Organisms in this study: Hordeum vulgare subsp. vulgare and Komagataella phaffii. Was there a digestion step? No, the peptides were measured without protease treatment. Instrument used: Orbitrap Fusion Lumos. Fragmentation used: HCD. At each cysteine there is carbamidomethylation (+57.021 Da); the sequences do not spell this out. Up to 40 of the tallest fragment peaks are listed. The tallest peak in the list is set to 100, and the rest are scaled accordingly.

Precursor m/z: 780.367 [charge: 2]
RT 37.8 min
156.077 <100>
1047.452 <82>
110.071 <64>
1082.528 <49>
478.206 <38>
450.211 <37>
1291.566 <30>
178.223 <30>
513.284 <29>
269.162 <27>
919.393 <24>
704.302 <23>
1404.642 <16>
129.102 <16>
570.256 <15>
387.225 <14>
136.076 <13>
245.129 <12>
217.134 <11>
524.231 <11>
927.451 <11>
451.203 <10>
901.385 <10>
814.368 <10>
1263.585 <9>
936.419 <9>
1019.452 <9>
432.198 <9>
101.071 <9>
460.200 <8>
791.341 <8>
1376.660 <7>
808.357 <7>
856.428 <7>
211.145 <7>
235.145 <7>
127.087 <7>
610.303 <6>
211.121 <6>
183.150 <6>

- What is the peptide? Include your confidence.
  * (pyro)-QQTHPESQQPFIH, probability 99%

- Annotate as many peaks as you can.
  101.071 immonium Q, 110.071 immonium H, 156.077 y1, 217.134 internal PF-CO, 245.129 internal PF, 269.162 y2, 450.211 a4, 460.200 b8^2+, 478.206 b4, 513.284 y4, 524.231 b9^2+, 570.256 internal PESQQ, 610.303 y10^2+, 704.302 b6, 791.341 b7, 856.428 y7, 901.385 b8-H2O, 919.393 b8, 1019.452 a9, 1047.452 b9, 1082.528 y9, 1263.585 a11, 1291.566 b11

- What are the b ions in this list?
  b4, b6, b7, b8, b9 and b11.

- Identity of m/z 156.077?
  m/z 156.077 is labelled y1, which refers to the last residue (H), charge 1+.

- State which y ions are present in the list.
  y1, y2, y4, y7, y9 and y10.